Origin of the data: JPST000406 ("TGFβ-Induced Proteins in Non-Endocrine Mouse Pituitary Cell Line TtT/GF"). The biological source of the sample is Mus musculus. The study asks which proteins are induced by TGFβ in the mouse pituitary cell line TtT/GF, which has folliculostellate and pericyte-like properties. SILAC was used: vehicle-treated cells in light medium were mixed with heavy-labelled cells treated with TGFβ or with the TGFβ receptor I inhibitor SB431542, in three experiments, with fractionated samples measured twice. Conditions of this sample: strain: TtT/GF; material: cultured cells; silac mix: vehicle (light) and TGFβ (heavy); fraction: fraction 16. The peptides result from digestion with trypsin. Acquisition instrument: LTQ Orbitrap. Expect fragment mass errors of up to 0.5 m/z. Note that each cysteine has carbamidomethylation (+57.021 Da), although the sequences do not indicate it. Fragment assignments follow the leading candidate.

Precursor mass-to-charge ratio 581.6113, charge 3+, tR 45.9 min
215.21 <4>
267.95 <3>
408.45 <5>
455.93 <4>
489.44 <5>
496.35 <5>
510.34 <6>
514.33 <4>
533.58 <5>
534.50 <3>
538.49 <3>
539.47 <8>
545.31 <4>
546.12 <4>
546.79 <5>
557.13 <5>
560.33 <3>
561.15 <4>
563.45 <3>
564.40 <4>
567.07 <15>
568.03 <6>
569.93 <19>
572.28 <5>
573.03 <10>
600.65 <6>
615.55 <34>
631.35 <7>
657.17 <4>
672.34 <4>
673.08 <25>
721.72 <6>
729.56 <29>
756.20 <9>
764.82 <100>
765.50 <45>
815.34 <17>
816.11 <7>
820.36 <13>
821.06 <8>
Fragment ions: 631.35 y5; 615.55 y10(2+); 673.08 y11(2+); 729.56 y12(2+); 764.82 y13(2+); 215.21 b2; 514.33 b5; 496.35 b5-H2O; 756.20 y13-H2O(2+) or y13-NH3(2+); 815.34 y7 or y14(2+)
Sequences that fit:
1. LTALDYHNPSGFNCK[+6.0201] - firm
Modifications: a heavy SILAC label on K15 | Chemical formula: C70[13C]6H113N21O24S | Calculated monoisotopic mass: 1741.8189 Da | Organism: Mus musculus | Precursor neutral mass: 1741.812 Da | Stretches of unproven order: L1-T2, Y6-S10, G11-K15